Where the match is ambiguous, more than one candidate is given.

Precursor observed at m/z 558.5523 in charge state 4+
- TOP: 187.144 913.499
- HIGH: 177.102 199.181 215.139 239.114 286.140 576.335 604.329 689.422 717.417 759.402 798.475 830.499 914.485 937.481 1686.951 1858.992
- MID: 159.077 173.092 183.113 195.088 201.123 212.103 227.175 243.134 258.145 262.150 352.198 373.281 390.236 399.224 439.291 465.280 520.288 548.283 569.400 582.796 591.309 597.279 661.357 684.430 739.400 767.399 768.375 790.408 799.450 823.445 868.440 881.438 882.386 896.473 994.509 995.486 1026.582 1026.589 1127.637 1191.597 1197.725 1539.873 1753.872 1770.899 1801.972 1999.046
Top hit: TLGTGDFENVKD[-18.0106]GLLISVKDK
Confidence: 0.20
Not ruled out: TLGTGD[-18.0106]FENVKDGLLISVKDK (0.10)
The site of the modification is ambiguous.
Observed mass: 2230.180 Da
Peak assignments, assuming the first: y3 390.236, y5 576.335, y6 689.422, y11 1197.725, y14 1539.873, y15 1686.951, y16 1801.972, y17 1858.992, b2 215.139, y19-H2O 1999.046, a2 187.144

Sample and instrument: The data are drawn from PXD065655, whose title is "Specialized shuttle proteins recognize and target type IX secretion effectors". Sample from Flavobacterium johnsoniae. Recorded for this sample: strain: CJ1827 (streptomycin-resistant derivative of ATCC 17061); material: cell lysate; medium: Casitone Yeast Extract (CYE); extract: anti-GFP co-immunoprecipitation after DSSO cross-linking. The digesting enzyme was trypsin. Tandem mass spectra were obtained on Q Exactive Plus. The software merged each recognised isotope cluster into one peak at charge 1.